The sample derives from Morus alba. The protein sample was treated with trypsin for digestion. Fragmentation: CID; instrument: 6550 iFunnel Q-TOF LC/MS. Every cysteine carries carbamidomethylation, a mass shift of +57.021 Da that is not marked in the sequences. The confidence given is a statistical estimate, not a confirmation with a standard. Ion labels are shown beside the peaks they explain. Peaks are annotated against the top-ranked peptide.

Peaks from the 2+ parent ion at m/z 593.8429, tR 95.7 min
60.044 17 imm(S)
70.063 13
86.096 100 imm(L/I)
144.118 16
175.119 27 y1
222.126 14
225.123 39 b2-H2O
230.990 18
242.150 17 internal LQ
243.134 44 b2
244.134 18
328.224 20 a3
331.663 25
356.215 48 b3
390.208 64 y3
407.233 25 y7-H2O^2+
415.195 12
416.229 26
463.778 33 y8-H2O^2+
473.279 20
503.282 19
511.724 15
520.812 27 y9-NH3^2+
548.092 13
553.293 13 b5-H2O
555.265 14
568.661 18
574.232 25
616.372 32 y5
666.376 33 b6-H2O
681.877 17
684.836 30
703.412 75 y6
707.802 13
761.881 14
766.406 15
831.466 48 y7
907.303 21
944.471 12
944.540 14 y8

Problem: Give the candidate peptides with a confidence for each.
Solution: (+42.01)-SLLQSLLSQR, near certain, 99%